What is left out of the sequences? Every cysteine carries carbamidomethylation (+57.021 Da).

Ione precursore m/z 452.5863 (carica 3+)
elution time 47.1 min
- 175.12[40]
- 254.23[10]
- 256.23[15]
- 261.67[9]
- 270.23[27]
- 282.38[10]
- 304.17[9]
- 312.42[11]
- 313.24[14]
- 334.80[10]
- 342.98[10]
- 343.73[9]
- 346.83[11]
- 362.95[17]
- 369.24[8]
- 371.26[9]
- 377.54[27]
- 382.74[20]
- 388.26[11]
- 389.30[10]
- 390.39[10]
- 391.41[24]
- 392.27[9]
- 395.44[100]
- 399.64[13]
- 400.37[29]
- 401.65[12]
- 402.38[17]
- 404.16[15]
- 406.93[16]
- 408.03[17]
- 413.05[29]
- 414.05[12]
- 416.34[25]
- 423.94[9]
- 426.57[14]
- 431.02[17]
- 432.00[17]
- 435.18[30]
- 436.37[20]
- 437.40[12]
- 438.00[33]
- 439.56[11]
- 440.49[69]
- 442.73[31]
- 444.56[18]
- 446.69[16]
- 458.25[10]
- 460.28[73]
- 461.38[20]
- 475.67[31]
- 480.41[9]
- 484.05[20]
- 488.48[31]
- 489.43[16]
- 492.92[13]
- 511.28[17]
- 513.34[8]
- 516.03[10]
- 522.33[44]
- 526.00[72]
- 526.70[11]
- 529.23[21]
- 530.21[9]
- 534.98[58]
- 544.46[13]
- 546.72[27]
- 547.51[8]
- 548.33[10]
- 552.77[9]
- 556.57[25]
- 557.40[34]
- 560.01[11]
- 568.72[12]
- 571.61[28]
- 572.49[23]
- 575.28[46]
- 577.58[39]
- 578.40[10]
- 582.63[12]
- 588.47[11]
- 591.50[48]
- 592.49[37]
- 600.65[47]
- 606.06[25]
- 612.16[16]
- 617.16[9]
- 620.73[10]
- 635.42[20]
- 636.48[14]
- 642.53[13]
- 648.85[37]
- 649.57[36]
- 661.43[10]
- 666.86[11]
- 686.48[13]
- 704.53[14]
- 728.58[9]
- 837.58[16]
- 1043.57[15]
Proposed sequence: RRPELEDATLR
Confidence: confident
Alternative assignments: none in contention
Modifications: none; Theoretical neutral mass: 1354.7317 Da; Mass error: +3.9 ppm; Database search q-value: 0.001; Source protein: Plectin (PLEC, A0A8I3N0L9); Location: 592-602; Taxon: Canis lupus; Precursor neutral mass: 1354.737 Da
Matched peaks: 460.28 is y4, 526.00 is b9-18^2, 534.98 is b9^2, 591.50 is b10^2, 600.65 is y10^2, 575.28 is y5, 522.33 is y9^2, 175.12 is y1, 270.23 is y2-18 or b4^2, 391.41 is b6^2, 461.38 is y4 isotope, 1043.57 is y9, 313.24 is b2

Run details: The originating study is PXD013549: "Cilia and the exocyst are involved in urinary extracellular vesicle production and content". The origin of the sample is Canis lupus familiaris. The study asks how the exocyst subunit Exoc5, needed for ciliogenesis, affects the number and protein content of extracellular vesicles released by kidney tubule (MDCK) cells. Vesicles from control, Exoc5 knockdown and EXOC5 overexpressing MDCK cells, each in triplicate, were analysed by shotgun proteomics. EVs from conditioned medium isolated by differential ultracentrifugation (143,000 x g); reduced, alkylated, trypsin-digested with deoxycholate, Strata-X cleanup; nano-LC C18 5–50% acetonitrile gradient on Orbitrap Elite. Recorded for this sample: strain: MDCK; material: extracellular vesicles from conditioned medium; medium: MEM with 5% exosome-depleted FBS; extract: ultracentrifugation pellet, tryptic digest. Digest: trypsin. Acquisition was done on LTQ Orbitrap Elite. Low-resolution MS/MS; allow 0.5 m/z on fragment masses.